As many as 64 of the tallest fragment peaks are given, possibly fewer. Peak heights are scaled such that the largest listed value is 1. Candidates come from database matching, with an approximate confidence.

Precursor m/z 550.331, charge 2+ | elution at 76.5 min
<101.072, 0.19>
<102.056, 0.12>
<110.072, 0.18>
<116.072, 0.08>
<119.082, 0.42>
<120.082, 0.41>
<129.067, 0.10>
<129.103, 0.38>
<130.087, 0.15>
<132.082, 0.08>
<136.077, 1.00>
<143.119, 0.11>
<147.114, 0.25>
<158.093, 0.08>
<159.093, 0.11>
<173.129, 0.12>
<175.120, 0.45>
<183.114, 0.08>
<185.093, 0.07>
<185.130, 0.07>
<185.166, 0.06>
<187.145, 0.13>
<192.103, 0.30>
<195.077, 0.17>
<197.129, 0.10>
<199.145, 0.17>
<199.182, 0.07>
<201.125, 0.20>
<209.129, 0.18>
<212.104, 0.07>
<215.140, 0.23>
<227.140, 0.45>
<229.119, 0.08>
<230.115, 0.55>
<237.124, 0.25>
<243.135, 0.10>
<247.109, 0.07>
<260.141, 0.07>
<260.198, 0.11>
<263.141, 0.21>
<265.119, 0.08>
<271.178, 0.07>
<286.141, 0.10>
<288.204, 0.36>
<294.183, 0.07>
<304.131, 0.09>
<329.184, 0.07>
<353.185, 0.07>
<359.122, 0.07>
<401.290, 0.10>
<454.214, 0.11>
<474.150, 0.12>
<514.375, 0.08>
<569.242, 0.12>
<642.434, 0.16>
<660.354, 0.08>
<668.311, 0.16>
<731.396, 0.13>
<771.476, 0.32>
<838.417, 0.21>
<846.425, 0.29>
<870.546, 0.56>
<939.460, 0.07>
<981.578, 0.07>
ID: TQVEQILLR - 99%
Mods: none
Chemical formula: C48H86N14O15
Monoisotopic mass: 1098.6397 Da
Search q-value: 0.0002
Organism: Candida albicans
Stretches of unproven order: T1-Q2
Identified fragments:
<101.072, 0.19> <immonium Q>
<102.056, 0.12> <immonium E>
<110.072, 0.18> <?>
<116.072, 0.08> <?>
<119.082, 0.42> <?>
<120.082, 0.41> <?>
<129.067, 0.10> <?>
<129.103, 0.38> <?>
<130.087, 0.15> <?>
<132.082, 0.08> <?>
<136.077, 1.00> <?>
<143.119, 0.11> <?>
<147.114, 0.25> <?>
<158.093, 0.08> <y(1)-17>
<159.093, 0.11> <?>
<173.129, 0.12> <?>
<175.120, 0.45> <y(1)>
<183.114, 0.08> <?>
<185.093, 0.07> <?>
<185.130, 0.07> <?>
<185.166, 0.06> <?>
<187.145, 0.13> <?>
<192.103, 0.30> <?>
<195.077, 0.17> <?>
<197.129, 0.10> <?>
<199.145, 0.17> <?>
<199.182, 0.07> <?>
<201.125, 0.20> <?>
<209.129, 0.18> <?>
<212.104, 0.07> <b(2)-18>
<215.140, 0.23> <?>
<227.140, 0.45> <?>
<229.119, 0.08> <?>
<230.115, 0.55> <b(2)>
<237.124, 0.25> <?>
<243.135, 0.10> <?>
<247.109, 0.07> <?>
<260.141, 0.07> <?>
<260.198, 0.11> <?>
<263.141, 0.21> <?>
<265.119, 0.08> <?>
<271.178, 0.07> <y(2)-17>
<286.141, 0.10> <?>
<288.204, 0.36> <y(2)>
<294.183, 0.07> <?>
<304.131, 0.09> <?>
<329.184, 0.07> <b(3)>
<353.185, 0.07> <?>
<359.122, 0.07> <?>
<401.290, 0.10> <y(3)>
<454.214, 0.11> <?>
<474.150, 0.12> <?>
<514.375, 0.08> <y(4)>
<569.242, 0.12> <?>
<642.434, 0.16> <y(5)>
<660.354, 0.08> <?>
<668.311, 0.16> <?>
<731.396, 0.13> <?>
<771.476, 0.32> <y(6)>
<838.417, 0.21> <?>
<846.425, 0.29> <?>
<870.546, 0.56> <y(7)>
<939.460, 0.07> <?>
<981.578, 0.07> <y(8)-17>

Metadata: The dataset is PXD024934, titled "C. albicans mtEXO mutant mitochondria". Sample species: Candida albicans. Recorded for this sample: material: isolated mitochondria; extract: FASP trypsin digest. Proteolysis was carried out with trypsin. Spectra were recorded on LTQ Orbitrap Elite using HCD fragmentation.